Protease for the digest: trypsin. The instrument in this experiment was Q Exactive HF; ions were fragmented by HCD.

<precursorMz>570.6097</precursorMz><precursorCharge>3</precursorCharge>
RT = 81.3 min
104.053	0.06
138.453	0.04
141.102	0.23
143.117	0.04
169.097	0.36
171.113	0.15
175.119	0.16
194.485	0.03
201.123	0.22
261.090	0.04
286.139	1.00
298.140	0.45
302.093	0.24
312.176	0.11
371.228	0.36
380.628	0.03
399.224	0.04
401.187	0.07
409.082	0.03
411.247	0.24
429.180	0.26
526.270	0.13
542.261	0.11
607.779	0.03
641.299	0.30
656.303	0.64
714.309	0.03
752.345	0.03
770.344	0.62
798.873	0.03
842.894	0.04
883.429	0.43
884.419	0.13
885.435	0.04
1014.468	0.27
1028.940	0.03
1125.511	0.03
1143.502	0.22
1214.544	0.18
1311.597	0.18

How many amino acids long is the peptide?
It contains 15 residues.

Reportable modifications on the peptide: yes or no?
Nope.

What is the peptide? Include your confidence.
IGDIPAEMIEDDVHR
Match confidence: almost certain
Competing matches: -

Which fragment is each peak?
104.053,immonium M
141.102,int. PA-CO
143.117,a2
169.097,int. PA
171.113,b2
175.119,y1
261.090,int. EM
286.139,b3
298.140,int. PAE
312.176,y2
371.228,a4
399.224,b4
411.247,y3
429.180,int. PAEM
526.270,y4
542.261,int. PAEMI
607.779,y10^2+
641.299,y5
656.303,y11^2+
770.344,y6
798.873,y14^2+
883.429,y7
1014.468,y8
1125.511,y9-H2O
1143.502,y9
1214.544,y10
1311.597,y11

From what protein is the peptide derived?
Trigger factor (tig, A0A3S6QQN0, Liquorilactobacillus hordei), residues 302 to 316.

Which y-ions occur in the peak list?
y1, y2, y3, y4, y5, y6, y7, y8, y9, y10, y11 and y14.